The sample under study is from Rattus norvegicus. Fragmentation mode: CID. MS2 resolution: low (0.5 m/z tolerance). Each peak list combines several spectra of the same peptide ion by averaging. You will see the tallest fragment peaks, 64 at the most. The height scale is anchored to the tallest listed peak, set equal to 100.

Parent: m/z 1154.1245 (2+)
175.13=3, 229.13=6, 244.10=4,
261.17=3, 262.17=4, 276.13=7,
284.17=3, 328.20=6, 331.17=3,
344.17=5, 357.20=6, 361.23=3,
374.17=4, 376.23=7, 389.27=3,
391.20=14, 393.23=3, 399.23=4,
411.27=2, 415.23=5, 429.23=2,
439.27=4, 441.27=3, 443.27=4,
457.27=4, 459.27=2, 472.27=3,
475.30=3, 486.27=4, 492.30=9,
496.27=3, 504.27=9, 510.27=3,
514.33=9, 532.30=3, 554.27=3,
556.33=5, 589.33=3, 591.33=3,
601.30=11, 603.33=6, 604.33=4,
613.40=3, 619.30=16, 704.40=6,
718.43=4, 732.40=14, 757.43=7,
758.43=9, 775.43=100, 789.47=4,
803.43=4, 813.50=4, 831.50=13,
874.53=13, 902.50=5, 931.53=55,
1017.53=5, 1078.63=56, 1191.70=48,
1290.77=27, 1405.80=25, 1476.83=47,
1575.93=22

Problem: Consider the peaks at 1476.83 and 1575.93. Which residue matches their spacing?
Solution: The gap amounts to 99.10; the matching residue is valine (V) at residue mass 99.07.

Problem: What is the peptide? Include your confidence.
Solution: DLFKDLVADVIFGVPSVMVSR [99%]

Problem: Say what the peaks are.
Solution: 175.13 = y1, 262.17 = y2, 361.23 = y3, 492.30 = y4, 775.43 = y7, 874.53 = y8, 931.53 = y9, 1078.63 = y10, 1191.70 = y11, 1290.77 = y12, 1405.80 = y13, 1476.83 = y14, 1575.93 = y15, 229.13 = b2, 376.23 = b3, 504.27 = b4, 619.30 = b5, 732.40 = b6, 831.50 = b7, 902.50 = b8, 1017.53 = b9, 244.10 = y2-H2O, 344.17 = y3-NH3, 475.30 = y4-NH3, 757.43 = y7-H2O, 758.43 = y7-NH3, 486.27 = b4-H2O, 601.30 = b5-H2O, 813.50 = b7-H2O, 704.40 = a6, 803.43 = a7